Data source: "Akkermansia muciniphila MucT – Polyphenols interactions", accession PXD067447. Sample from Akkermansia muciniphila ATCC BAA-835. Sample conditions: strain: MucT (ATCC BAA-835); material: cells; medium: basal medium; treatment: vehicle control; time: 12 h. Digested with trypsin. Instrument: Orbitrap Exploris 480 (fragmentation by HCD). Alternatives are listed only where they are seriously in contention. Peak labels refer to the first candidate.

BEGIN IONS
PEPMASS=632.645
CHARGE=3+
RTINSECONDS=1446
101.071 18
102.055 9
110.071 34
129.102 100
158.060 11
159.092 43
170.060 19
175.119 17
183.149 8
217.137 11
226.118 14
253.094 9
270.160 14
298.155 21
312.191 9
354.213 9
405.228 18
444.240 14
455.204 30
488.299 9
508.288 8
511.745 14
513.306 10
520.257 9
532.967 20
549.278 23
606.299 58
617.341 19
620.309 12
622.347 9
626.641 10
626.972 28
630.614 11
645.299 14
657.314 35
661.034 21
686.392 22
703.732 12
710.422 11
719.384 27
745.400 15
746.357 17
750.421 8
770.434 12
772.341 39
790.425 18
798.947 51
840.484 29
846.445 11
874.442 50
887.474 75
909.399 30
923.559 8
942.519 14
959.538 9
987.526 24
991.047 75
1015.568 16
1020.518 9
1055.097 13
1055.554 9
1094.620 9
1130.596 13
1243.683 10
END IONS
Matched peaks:
874.442 b7+
772.341 y6+
657.314 y5+
110.071 immonium H
455.204 y7++
909.399 y7+
626.972 prec-NH3+++
987.526 b8+
617.341 b5+
101.071 immonium Q
405.228 y3+
746.357 b12++
175.119 y1+
745.400 b6+
511.745 y8++
620.309 b10++
846.445 a7+
626.641 prec-H2O+++
488.299 b4+
102.055 immonium E
520.257 y4+
Leading candidate: RFAIEQEIHDHDMVR, near certain
Modified residues: none; Elemental formula: C81H126N26O25S; Explained intensity: 33%; Bond coverage: 10 of 14; Species: Akkermansia muciniphila; Observed mass: 1894.913 Da
Apparently also in the isolation window: WKDSQPLTVKPSSLPQKLDKPALGPNYR, charge 5, m/z 633.55; its peaks: y4+ 549.278, y5+ 606.299, b5+ 645.299, y6+ 719.384, y7+ 790.425, y8+ 887.474, y9+ 1015.568, b9+ 1055.554, y10+ 1130.596, y11+ 1243.683